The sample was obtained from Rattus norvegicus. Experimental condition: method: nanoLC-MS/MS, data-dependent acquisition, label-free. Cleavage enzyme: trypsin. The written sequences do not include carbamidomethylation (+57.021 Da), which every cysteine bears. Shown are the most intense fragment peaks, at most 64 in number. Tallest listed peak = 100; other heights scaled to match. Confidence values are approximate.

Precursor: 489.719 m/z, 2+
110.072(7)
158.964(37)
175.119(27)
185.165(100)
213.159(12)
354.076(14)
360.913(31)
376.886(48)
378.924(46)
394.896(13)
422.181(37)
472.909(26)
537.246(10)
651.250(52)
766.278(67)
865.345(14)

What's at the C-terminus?
Arginine, written R.

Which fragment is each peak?
175.119: y1 +R
422.181: y3 +SC
651.250: y6 +GGD
766.278: y7 +D
865.345: y8 +V
213.159: b2 +LV
185.165: a2

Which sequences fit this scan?
LVDGGDSCR
Chance of being right: 99%
Close rivals: nothing close